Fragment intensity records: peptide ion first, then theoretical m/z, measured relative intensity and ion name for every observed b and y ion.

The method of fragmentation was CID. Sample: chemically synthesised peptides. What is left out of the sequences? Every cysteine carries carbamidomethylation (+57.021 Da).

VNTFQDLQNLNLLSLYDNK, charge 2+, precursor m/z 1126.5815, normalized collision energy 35
-----
315.166(1) [b3]
376.183(93) [y3]
462.235(4) [b4]
539.246(353) [y4]
540.290(78) [y9 2+]
590.293(31) [b5]
652.330(203) [y5]
705.320(62) [b6]
739.362(1000) [y6]
774.425(13) [y13 2+]
818.404(73) [b7]
852.446(441) [y7]
895.968(42) [y15 2+]
946.463(114) [b8]
965.530(297) [y8]
969.502(69) [y16 2+]
1020.026(111) [y17 2+]
1060.506(94) [b9]
1077.047(10) [y18 2+]
1079.573(568) [y9]
1173.590(223) [b10]
1192.657(204) [y10]
1287.633(91) [b11]
1306.700(478) [y11]
1400.717(246) [b12]
1434.759(295) [y12]
1513.801(301) [b13]
1547.843(134) [y13]
1600.833(63) [b14]
1662.870(161) [y14]
1713.917(85) [b15]
1790.928(56) [y15]
1876.980(63) [b16]
1937.997(9) [y16]
1992.007(52) [b17]
-----

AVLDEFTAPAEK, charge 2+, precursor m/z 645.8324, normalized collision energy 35
-----
276.155(16) [y2]
284.197(41) [b3]
347.193(15) [y3]
382.203(1) [y7 2+]
399.224(57) [b4]
444.245(1000) [y4]
446.724(7) [y8 2+]
515.282(430) [y5]
528.266(148) [b5]
560.780(481) [y10 2+]
610.314(22) [y11 2+]
616.330(339) [y6]
675.335(184) [b6]
763.398(343) [y7]
776.383(235) [b7]
847.420(574) [b8]
892.441(162) [y8]
944.472(7) [b9]
1007.468(267) [y9]
1015.509(13) [b10]
1120.552(231) [y10]
1144.552(63) [b11]
1219.620(1) [y11]
-----

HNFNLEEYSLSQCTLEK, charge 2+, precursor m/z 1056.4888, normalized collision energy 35
-----
389.239(55) [y3]
399.178(61) [b3]
490.287(93) [y4]
513.220(132) [b4]
524.230(18) [b8 2+]
533.266(12) [y9 2+]
567.746(17) [b9 2+]
614.798(15) [y10 2+]
624.288(23) [b10 2+]
626.305(278) [b5]
650.318(269) [y5]
667.804(24) [b11 2+]
679.319(1) [y11 2+]
755.347(381) [b6]
778.376(175) [y6]
800.382(10) [y13 2+]
811.849(28) [b13 2+]
857.404(14) [y14 2+]
862.373(5) [b14 2+]
865.408(990) [y7]
884.390(466) [b7]
930.938(1) [y15 2+]
978.492(387) [y8]
983.436(42) [b16 2+]
987.959(72) [y16 2+]
1047.453(1000) [b8]
1065.525(549) [y9]
1134.485(231) [b9]
1228.588(846) [y10]
1247.569(463) [b10]
1334.601(177) [b11]
1357.630(694) [y11]
1462.660(149) [b12]
1486.673(662) [y12]
1599.757(225) [y13]
1622.690(101) [b13]
1713.800(332) [y14]
1723.738(59) [b14]
1836.822(103) [b15]
1860.868(530) [y15]
1965.865(90) [b16]
1974.911(83) [y16]
-----

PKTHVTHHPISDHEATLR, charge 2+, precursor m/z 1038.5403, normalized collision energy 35
-----
327.203(2) [b3]
389.251(12) [y3]
460.288(96) [y4]
464.262(22) [b4]
518.278(1) [b9 2+]
563.330(72) [b5]
589.330(15) [y5]
618.336(4) [b11 2+]
638.326(7) [y11 2+]
664.378(42) [b6]
726.389(801) [y6]
744.379(4) [b13 2+]
757.379(30) [y13 2+]
801.437(228) [b7]
806.913(17) [y14 2+]
808.900(10) [b14 2+]
841.416(38) [y7]
844.419(9) [b15 2+]
875.443(153) [y15 2+]
894.942(47) [b16 2+]
925.966(203) [y16 2+]
928.448(84) [y8]
938.495(576) [b8]
951.484(29) [b17 2+]
990.014(119) [y17 2+]
1041.532(8) [y9]
1138.585(1000) [y10]
1148.632(53) [b10]
1235.664(17) [b11]
1275.644(435) [y11]
1350.691(539) [b12]
1412.703(188) [y12]
1487.750(16) [b13]
1513.751(279) [y13]
1612.819(45) [y14]
1616.793(51) [b14]
1687.830(9) [b15]
1749.878(7) [y15]
1788.878(4) [b16]
1850.926(3) [y16]
1901.962(23) [b17]
-----

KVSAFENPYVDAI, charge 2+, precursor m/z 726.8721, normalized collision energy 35
-----
203.139(1) [y2]
228.171(7) [b2]
315.203(22) [b3]
318.166(86) [y3]
331.679(1) [b6 2+]
386.240(47) [b4]
388.701(1) [b7 2+]
417.234(38) [y4]
437.227(5) [b8 2+]
518.759(30) [b9 2+]
533.308(105) [b5]
568.293(87) [b10 2+]
580.298(30) [y5]
625.806(338) [b11 2+]
661.325(916) [b12 2+]
662.351(1000) [b6]
677.350(365) [y6]
776.394(385) [b7]
791.393(151) [y7]
873.446(27) [b8]
920.436(56) [y8]
1036.510(194) [b9]
1067.504(54) [y9]
1135.578(559) [b10]
1138.542(28) [y10]
1225.573(37) [y11]
1250.605(137) [b11]
1321.642(54) [b12]
1324.642(4) [y12]
-----